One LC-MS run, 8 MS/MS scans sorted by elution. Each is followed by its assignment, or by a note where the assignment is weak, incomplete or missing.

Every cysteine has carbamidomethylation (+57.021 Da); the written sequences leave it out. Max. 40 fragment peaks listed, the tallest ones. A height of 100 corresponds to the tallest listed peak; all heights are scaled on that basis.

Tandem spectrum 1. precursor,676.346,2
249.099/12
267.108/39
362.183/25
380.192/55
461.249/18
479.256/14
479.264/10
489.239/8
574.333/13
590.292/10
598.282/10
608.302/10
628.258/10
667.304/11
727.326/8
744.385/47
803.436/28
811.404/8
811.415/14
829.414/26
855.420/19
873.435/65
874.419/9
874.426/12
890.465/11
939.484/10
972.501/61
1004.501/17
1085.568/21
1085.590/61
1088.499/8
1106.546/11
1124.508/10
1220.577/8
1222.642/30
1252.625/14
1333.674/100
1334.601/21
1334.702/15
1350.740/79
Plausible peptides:
1. EHLVEATNT[Dehydrated]EVK [weak, 40%]
2. EHLVEAT[Dehydrated]NTEVK [weak, 40%]
3. EHLVEATNTE[Dehydrated]VK [very weak, 10%]
The doubt is over which residue is modified.
Assignments (top candidate): 744.385 -> y7+ | 873.435 -> y8+ | 972.501 -> y9+ | 1085.590 -> y10+ | 1222.642 -> y11+ | 267.108 -> b2+ | 380.192 -> b3+ | 479.264 -> b4+ | 608.302 -> b5+ | 489.239 -> b9++ | 855.420 -> y8-H2O+ | 249.099 -> b2-H2O+ | 362.183 -> b3-H2O+ | 461.249 -> b4-H2O+ | 590.292 -> b5-H2O+ | 1088.499 -> b10-H2O+

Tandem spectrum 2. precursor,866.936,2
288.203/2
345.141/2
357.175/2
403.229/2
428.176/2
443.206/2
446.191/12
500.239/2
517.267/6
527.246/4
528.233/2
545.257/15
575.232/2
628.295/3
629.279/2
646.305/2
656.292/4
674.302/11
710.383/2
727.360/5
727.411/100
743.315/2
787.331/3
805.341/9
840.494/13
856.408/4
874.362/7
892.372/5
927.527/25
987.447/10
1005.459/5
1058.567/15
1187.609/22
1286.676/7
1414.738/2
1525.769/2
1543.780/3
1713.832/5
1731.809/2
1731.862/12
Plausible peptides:
1. TSQ[Deamidated]QVEMSIPINDLR picked at isotope +1 [strong, 85%]
2. none of these [very weak, 15%]
Assignments: 288.203 -> y2+ | 403.229 -> y3+ | 727.411 -> y6+ | 840.494 -> y7+ | 927.527 -> y8+ | 1058.567 -> y9+ | 1187.609 -> y10+ | 1286.676 -> y11+ | 1414.738 -> y12+ | 1543.780 -> y13+ | 446.191 -> b4+ | 545.257 -> b5+ | 674.302 -> b6+ | 805.341 -> b7+ | 892.372 -> b8+ | 1005.459 -> b9+ | 710.383 -> y6-NH3+ | 1525.769 -> y13-H2O+ | 428.176 -> b4-H2O+ | 527.246 -> b5-H2O+ | 528.233 -> b5-NH3+ | 656.292 -> b6-H2O+ | 787.331 -> b7-H2O+ | 874.362 -> b8-H2O+ | 987.447 -> b9-H2O+ | 646.305 -> a6+ | 1731.862 -> p+ | 345.141 -> int(SQ[Deamidated]Q) | 357.175 -> int(Q[Deamidated]QV)

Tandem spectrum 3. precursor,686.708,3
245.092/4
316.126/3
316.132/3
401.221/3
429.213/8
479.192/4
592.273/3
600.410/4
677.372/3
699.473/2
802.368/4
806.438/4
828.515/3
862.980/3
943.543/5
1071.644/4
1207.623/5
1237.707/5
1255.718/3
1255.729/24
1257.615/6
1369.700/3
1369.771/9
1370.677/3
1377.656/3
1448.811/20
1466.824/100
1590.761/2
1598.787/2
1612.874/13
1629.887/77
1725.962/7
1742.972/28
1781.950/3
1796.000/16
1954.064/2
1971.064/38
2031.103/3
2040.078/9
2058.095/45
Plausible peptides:
1. N[Ammonia-loss]FAIYPNPSKDEVNILLK [moderate, 70%]
2. none of these [very weak, 30%]
Assignments: 600.410 -> y5+ | 699.473 -> y6+ | 828.515 -> y7+ | 943.543 -> y8+ | 1071.644 -> y9+ | 1255.729 -> y11+ | 1369.771 -> y12+ | 1466.824 -> y13+ | 1629.887 -> y14+ | 1742.972 -> y15+ | 245.092 -> b2+ | 316.132 -> b3+ | 429.213 -> b4+ | 592.273 -> b5+ | 1237.707 -> y11-H2O+ | 1448.811 -> y13-H2O+ | 1612.874 -> y14-NH3+ | 806.438 -> y14-H2O++ | 1725.962 -> y15-NH3+ | 862.980 -> y15-H2O++ | 1796.000 -> y16-H2O+ | 401.221 -> a4+ | 2058.095 -> p+

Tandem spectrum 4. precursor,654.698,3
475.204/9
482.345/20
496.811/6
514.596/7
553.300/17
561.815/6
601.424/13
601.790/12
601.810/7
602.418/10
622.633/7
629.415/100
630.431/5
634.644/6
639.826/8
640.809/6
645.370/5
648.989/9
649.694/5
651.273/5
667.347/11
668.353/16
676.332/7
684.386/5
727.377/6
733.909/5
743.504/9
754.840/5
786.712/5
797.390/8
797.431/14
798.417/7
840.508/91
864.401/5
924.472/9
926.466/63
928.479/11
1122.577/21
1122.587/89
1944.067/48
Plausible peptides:
1. RIVLFPNPVENM[Oxidation]LYIK [strong, 90%]
Assignments: 797.431 -> y6+ | 926.466 -> y7+ | 1122.587 -> y9+ | 667.347 -> y11++ | 482.345 -> b4+ | 629.415 -> b5+ | 840.508 -> b7+

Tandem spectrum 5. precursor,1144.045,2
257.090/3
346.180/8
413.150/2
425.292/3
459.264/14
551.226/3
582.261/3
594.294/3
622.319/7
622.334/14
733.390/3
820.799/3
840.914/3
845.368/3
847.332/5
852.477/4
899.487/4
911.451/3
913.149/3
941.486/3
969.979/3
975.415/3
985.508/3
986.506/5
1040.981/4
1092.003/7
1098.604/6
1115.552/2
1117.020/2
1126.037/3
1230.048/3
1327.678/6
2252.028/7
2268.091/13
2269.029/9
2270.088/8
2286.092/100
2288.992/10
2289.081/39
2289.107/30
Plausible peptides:
1. N[Deamidated]TN[Deamidated]GQAMQIDNLSYIYLGNR [very weak, 20%]
2. NTN[Deamidated]GQ[Deamidated]AMQIDNLSYIYLGNR [very weak, 15%]
3. NTN[Deamidated]GQAMQ[Deamidated]IDNLSYIYLGNR [very weak, 10%]
4. N[Deamidated]TNGQ[Deamidated]AMQIDNLSYIYLGNR [very weak, 5%]
5. none of these [weak, 50%]
The doubt is over which residue is modified.
Assignments (top candidate): 346.180 -> y3+ | 459.264 -> y4+ | 622.334 -> y5+ | 985.508 -> y8+ | 1098.604 -> y9+ | 1327.678 -> y11+ | 847.332 -> b8+ | 941.486 -> y16-NH3++ | 969.979 -> y17-NH3++

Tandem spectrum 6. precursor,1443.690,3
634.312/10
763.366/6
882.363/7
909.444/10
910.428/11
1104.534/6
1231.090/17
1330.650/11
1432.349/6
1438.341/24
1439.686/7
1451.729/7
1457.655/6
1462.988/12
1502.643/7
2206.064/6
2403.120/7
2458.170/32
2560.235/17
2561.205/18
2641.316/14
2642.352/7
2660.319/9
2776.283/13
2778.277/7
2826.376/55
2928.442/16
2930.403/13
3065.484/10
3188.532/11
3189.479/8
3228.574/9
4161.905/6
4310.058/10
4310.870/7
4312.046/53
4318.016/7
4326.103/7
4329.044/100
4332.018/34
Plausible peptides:
1. M[Oxidation]DFSNASLGYLNATPAVTGPVDLNFTNTNYTIFQ[Deamidated]GTNNTK [very weak, 30%]
2. M[Oxidation]DFSNASLGYLN[Deamidated]ATPAVTGPVDLNFTNTNYTIFQGTNNTK [very weak, 15%]
3. none of these [weak, 55%]
The doubt is over which residue is modified.
Assignments (top candidate): 634.312 -> y6+ | 763.366 -> y7+ | 910.428 -> y8+ | 2403.120 -> y21+ | 2561.205 -> y23+ | 2660.319 -> y24+ | 1330.650 -> y24++ | 882.363 -> b8+ | 4329.044 -> p+

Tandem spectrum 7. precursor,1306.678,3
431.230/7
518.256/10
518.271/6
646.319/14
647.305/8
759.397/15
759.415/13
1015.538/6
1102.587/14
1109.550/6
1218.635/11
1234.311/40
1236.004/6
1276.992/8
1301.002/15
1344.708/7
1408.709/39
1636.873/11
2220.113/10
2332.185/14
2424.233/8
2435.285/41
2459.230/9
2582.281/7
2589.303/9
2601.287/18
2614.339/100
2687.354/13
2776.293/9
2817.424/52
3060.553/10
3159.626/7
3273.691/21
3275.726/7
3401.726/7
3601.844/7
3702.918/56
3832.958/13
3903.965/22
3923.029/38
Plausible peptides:
1. RVLNALQ[Deamidated]QNIANYEQQFGEIKEVEPFVLGASNVQA [very weak, 15%]
2. RVLNALQQ[Deamidated]NIANYEQQFGEIKEVEPFVLGASNVQA [very weak, 15%]
3. RVLN[Deamidated]ALQQNIANYEQQFGEIKEVEPFVLGASNVQA [very weak, 15%]
4. RVLNALQQN[Deamidated]IANYEQQFGEIKEVEPFVLGASNVQA [very weak, 10%]
5. none of these [weak, 45%]
The doubt is over which residue is modified.
Assignments (top candidate): 431.230 -> y4+ | 518.256 -> y5+ | 646.319 -> y7+ | 759.397 -> y8+ | 1102.587 -> y11+ | 2582.281 -> y23+ | 1109.550 -> b19++ | 2459.230 -> b21+ | 2687.354 -> b23+ | 1408.709 -> b24++ | 3060.553 -> b26+ | 3159.626 -> b27+ | 1636.873 -> b28++ | 3601.844 -> b32+ | 1301.002 -> p-NH3+++

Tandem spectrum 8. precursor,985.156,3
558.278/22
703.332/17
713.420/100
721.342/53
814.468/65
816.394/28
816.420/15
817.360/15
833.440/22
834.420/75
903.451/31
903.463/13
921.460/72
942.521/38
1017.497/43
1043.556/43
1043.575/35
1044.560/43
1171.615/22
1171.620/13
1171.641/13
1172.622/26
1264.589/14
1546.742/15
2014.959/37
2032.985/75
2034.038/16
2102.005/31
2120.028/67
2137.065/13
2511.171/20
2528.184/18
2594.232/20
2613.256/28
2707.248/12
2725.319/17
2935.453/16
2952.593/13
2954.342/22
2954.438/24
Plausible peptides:
1. DILTDYLSPEFIQ[Deamidated]DMQTQTPEQIVK [weak, 55%]
2. DILTDYLSPEFIQDMQ[Deamidated]TQTPEQIVK [very weak, 35%]
The doubt is over which residue is modified.
Assignments (top candidate): 713.420 -> y6+ | 814.468 -> y7+ | 942.521 -> y8+ | 1043.575 -> y9+ | 1171.641 -> y10+ | 1546.742 -> y13+ | 2032.985 -> y17+ | 2120.028 -> y18+ | 2511.171 -> y21+ | 2725.319 -> y23+ | 558.278 -> b5+ | 721.342 -> b6+ | 834.420 -> b7+ | 921.460 -> b8+ | 2014.959 -> y17-H2O+ | 2102.005 -> y18-H2O+ | 2594.232 -> y22-H2O+ | 703.332 -> b6-H2O+ | 816.420 -> b7-H2O+ | 903.451 -> b8-H2O+

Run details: The material is from Chryseobacterium nematophagum. For digestion, trypsin was used. The experiment used timsTOF HT as its mass spectrometer.